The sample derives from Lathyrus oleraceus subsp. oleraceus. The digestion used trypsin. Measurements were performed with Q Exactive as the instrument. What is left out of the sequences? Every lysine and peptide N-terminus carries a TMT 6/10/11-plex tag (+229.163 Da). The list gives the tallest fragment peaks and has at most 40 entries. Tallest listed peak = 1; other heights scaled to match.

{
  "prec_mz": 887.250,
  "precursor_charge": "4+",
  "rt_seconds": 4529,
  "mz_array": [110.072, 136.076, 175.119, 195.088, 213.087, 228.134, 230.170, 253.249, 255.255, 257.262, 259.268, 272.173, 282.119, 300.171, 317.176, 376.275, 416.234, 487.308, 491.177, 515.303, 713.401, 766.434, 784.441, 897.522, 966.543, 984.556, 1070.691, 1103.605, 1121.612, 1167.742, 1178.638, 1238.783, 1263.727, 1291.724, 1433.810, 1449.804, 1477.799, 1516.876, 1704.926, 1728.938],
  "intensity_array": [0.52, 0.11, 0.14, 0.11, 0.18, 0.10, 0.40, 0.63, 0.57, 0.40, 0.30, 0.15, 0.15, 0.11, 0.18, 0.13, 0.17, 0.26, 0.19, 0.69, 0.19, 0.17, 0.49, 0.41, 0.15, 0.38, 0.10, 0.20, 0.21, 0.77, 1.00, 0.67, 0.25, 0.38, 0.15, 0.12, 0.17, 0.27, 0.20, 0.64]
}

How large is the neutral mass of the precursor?
From (m/z − 1.00728) × 4 we get 3544.971 Da.

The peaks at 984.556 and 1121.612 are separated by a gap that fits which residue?
A gap of 137.056 fits histidine (H), residue mass 137.059.

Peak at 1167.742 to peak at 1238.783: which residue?
Measured gap 71.041 versus residue mass 71.037: a match to alanine (A).

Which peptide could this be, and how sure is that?
EGVPTAISHGLWLNIPDYDAPTQLVKPR (fairly confident, 90%)

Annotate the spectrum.
175.119 = y1 +R, 272.173 = y2 +P, 1070.691 = y7, 1167.742 = y8 +P, 1238.783 = y9 +A, 1516.876 = y11 +YD, 1728.938 = y13 +PD, 416.234 = b2 +EG, 515.303 = b3 +V, 713.401 = b5 +PT, 784.441 = b6 +A, 897.522 = b7 +I, 984.556 = b8 +S, 1121.612 = b9 +H, 1178.638 = b10 +G, 1291.724 = b11 +L, 1477.799 = b12 +W, 1704.926 = b14 +LN, 766.434 = b6-18, 966.543 = b8-18, 1103.605 = b9-18, 487.308 = a3, 1263.727 = a11, 1449.804 = a12, 195.088 = int. HG, 213.087 = int. PD, 228.134 = int. LN, 282.119 = int. SHG, 300.171 = int. LW, 491.177 = int. PDYD, 110.072 = immonium H, 136.076 = immonium Y, 230.170 = tag ion

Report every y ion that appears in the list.
y1, y2, y7, y8, y9, y11 and y13.

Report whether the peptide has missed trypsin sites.
No.

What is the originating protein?
UDP-arabinopyranose mutase (KIW84_011670, A0A9D5BFI9, Pisum sativum), residues 156 to 183.